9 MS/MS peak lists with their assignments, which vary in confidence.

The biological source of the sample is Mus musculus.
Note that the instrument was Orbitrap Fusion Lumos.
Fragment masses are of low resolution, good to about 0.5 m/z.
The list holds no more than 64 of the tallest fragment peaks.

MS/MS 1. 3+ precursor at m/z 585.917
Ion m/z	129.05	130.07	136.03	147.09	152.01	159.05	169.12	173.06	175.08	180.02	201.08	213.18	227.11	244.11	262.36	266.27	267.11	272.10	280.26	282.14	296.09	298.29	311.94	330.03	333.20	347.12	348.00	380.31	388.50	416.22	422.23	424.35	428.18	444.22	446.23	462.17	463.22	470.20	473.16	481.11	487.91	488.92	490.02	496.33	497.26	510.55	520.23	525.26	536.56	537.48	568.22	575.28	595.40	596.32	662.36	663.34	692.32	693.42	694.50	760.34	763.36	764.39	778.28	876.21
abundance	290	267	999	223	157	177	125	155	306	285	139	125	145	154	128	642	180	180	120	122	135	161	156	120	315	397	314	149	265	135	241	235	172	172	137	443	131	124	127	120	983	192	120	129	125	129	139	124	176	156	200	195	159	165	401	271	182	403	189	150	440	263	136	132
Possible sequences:
  SRTASGS(+79.97)S(+79.97)VTSLEGTR, very weak
  SRTAS(+79.97)GS(+79.97)SVTSLEGTR, very weak
  SRTAS(+79.97)GSS(+79.97)VTSLEGTR, very weak
Same sequence; the site is what is uncertain.
Observed mass: 1754.729 Da
Annotated peaks, assuming the first:
173.06 b(3)++
175.08 y(1)
227.11 b(2)-NH3
244.11 b(2)
333.20 y(3)
416.22 b(4)
444.22 y(4)-H2O
462.17 y(4)
463.22 y(4) M+1
575.28 y(5)
662.36 y(6)
763.36 y(7)
764.39 y(7) M+1
876.21 b(8)-H2O

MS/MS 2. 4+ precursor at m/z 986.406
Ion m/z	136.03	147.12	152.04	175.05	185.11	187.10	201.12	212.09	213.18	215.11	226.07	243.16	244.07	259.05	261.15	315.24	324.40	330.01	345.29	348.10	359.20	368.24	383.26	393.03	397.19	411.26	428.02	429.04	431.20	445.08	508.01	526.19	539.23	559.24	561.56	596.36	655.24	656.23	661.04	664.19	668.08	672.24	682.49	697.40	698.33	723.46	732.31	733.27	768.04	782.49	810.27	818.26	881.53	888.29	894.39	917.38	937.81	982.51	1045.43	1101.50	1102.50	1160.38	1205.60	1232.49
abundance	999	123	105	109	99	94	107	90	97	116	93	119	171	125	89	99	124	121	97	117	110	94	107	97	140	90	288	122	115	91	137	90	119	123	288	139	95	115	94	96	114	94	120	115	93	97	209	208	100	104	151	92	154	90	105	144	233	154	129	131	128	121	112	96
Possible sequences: unidentified
Observed mass: 3941.595 Da

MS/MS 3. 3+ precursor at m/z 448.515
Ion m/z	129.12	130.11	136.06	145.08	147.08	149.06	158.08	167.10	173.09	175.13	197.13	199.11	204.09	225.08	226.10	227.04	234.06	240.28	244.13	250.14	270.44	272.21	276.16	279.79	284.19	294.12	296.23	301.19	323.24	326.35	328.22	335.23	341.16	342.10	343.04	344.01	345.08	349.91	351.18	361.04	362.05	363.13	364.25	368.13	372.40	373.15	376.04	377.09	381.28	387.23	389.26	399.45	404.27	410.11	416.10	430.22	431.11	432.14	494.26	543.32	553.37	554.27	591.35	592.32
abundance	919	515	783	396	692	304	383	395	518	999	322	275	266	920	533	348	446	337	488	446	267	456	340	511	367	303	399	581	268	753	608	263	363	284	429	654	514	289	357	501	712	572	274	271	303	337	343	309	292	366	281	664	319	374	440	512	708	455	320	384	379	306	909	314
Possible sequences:
  HSHSHS(+79.97)PMSTR, moderate
  HSHS(+79.97)HSPMSTR, very weak
Same sequence; the site is what is uncertain.
Observed mass: 1342.523 Da
Annotated peaks, assuming the first:
175.13 y(1)
197.13 a(2)
276.16 y(2)
296.23 y(5)++
362.05 b(3)
368.13 b(6)-H2O++ or y(9)-H2O+++
416.10 parent-H3PO4+++
494.26 y(4)
591.35 y(5)
592.32 y(5) M+1

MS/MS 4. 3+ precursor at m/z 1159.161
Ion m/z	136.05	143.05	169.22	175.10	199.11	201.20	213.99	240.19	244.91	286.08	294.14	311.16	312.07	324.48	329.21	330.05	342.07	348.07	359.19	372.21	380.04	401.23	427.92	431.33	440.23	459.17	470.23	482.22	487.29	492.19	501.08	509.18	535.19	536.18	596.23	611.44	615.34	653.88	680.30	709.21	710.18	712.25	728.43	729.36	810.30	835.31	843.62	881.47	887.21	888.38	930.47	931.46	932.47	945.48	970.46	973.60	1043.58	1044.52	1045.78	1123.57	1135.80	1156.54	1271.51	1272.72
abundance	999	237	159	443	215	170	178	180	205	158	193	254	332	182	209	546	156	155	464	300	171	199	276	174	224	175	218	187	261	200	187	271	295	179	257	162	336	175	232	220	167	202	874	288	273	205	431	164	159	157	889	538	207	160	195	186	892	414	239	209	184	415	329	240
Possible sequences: unknown
Observed mass: 3474.461 Da

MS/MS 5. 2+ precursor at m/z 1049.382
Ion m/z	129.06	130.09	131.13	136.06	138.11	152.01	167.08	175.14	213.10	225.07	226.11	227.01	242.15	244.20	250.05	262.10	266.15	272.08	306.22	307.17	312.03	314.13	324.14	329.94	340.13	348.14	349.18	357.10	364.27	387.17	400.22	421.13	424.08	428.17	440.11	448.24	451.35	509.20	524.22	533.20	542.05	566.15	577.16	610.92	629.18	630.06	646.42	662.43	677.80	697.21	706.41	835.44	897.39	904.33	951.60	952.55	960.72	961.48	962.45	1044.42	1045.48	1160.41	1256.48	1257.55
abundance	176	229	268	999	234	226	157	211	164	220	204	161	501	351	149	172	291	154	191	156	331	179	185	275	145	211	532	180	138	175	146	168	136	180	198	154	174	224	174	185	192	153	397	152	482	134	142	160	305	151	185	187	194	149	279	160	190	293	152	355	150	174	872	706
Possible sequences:
  LQDSS(+79.97)DPDTGS(+79.97)EEEVSSR, weak
  LQDS(+79.97)SDPDTGS(+79.97)EEEVSSR, weak
  LQDSSDPDT(+79.97)GS(+79.97)EEEVSSR, very weak
Same sequence; the site is what is uncertain.
Observed mass: 2096.749 Da
Annotated peaks, assuming the first:
175.14 y(1)
225.07 b(2)-NH3
242.15 b(2)
262.10 y(2)
340.13 b(3)-NH3
349.18 y(3)
357.10 b(3)
448.24 y(4)
577.16 y(5)
677.80 y(12)-H2O++
706.41 y(6)
835.44 y(7)
904.33 y(8)-H3PO4
961.48 y(9)-H3PO4
962.45 y(9)-H3PO4 M+1
1160.41 y(10)

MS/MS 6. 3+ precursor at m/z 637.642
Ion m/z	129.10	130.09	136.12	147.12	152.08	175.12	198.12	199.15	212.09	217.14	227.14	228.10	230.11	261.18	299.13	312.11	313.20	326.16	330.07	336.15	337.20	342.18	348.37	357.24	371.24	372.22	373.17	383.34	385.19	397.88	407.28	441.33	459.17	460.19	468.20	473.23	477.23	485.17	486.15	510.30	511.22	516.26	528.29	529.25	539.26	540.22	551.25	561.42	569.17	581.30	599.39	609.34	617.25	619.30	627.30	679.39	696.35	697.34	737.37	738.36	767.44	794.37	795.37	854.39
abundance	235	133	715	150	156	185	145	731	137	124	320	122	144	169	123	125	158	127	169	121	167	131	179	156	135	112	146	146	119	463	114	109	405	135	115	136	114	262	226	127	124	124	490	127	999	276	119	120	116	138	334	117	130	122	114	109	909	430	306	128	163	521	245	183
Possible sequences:
  ILDTSSLTQSAPAS(+79.97)PTNK, strong
  ILDTSSLTQSAPASPT(+79.97)NK, very weak
Same sequence; the site is what is uncertain.
Share of listed intensity explained: 40% | Observed mass: 1909.904 Da
Annotated peaks, assuming the first:
129.10 y(1)-H2O
147.12 y(1)
199.15 a(2)
227.14 b(2)
261.18 y(2)
342.18 b(3)
397.88 y(7)++
459.17 y(4)
460.19 y(4) M+1
528.29 y(5)-H3PO4
529.25 y(5)-H3PO4 M+1
617.25 b(6)
696.35 y(7)-H3PO4
697.34 y(6)
767.44 y(8)-H3PO4
794.37 y(7)
795.37 y(7) M+1

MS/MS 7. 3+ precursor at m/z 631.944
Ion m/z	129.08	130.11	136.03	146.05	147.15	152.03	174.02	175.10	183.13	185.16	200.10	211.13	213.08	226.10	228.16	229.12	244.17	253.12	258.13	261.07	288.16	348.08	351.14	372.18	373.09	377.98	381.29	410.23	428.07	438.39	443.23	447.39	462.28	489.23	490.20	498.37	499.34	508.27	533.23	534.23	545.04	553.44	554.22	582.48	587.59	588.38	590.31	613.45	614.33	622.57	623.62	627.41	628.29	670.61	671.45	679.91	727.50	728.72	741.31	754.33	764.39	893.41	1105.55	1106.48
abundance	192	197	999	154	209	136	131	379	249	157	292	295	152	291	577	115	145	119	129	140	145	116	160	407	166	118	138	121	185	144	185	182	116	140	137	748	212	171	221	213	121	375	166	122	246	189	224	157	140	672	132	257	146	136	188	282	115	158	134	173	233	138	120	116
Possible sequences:
  LNINS(+79.97)S(+79.97)PDEHEPLLR, very strong
Share of listed intensity explained: 29% | Observed mass: 1892.810 Da
Annotated peaks:
175.10 y(1)
200.10 a(2)
211.13 b(2)-NH3
228.16 b(2)
288.16 y(2)
447.39 y(7)++
498.37 y(4)
499.34 y(4) M+1
553.44 y(9)++
627.41 y(5)
671.45 y(11)-H3PO4++
764.39 y(6)
1105.55 y(9)

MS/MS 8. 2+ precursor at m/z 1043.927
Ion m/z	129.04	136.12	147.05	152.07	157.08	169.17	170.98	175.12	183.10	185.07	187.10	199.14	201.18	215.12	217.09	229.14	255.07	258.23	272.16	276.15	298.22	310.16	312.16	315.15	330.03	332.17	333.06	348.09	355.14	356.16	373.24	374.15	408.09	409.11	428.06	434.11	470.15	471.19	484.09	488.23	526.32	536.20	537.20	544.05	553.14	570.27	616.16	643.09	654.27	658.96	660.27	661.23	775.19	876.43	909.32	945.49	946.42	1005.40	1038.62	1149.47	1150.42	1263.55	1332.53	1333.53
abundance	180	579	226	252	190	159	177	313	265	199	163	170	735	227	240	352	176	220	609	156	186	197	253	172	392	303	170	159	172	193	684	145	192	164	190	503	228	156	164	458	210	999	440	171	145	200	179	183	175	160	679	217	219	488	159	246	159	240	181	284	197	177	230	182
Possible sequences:
  EVVDTLS(+79.97)NGSETDGDDTPR, moderate
  EVVDT(+79.97)LSNGSETDGDDTPR, very weak
Same sequence; the site is what is uncertain.
Observed mass: 2085.839 Da
Annotated peaks, assuming the first:
157.08 y(1)-H2O
175.12 y(1)
201.18 a(2)
229.14 b(2)
272.16 y(2)
310.16 b(3)-H2O
356.16 y(3)-NH3
373.24 y(3)
374.15 y(3) M+1
488.23 y(4)
526.32 b(5)-H2O
660.27 y(6)
661.23 y(6) M+1
775.19 y(7)
876.43 y(8)
1005.40 y(9)
1149.47 y(11)
1150.42 y(11) M+1
1263.55 y(12)
1332.53 y(13)-H3PO4
1333.53 y(13)-H3PO4 M+1

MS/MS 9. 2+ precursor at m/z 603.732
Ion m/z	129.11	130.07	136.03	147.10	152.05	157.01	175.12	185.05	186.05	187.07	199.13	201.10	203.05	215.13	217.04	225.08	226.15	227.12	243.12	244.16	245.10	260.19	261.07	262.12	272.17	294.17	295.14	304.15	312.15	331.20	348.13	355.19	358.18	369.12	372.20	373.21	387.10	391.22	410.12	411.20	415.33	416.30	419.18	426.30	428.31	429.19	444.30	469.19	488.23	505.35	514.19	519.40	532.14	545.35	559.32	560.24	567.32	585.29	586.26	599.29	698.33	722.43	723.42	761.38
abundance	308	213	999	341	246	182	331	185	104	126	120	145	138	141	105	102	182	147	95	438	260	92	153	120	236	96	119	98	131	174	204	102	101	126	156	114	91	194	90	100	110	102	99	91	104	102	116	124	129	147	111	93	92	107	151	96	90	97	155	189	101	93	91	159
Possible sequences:
  SDS(+79.97)DYDLSPK, strong
Share of listed intensity explained: 37% | Observed mass: 1205.449 Da
Annotated peaks:
129.11 y(1)-H2O
136.03 imm. Y
147.10 y(1)
175.12 a(2)
185.05 b(2)-H2O
203.05 b(2)
226.15 y(2)-H2O
244.16 y(2)
272.17 b(3)-H3PO4
331.20 y(3)
387.10 b(4)-H3PO4
444.30 y(4)
559.32 y(5)
722.43 y(6)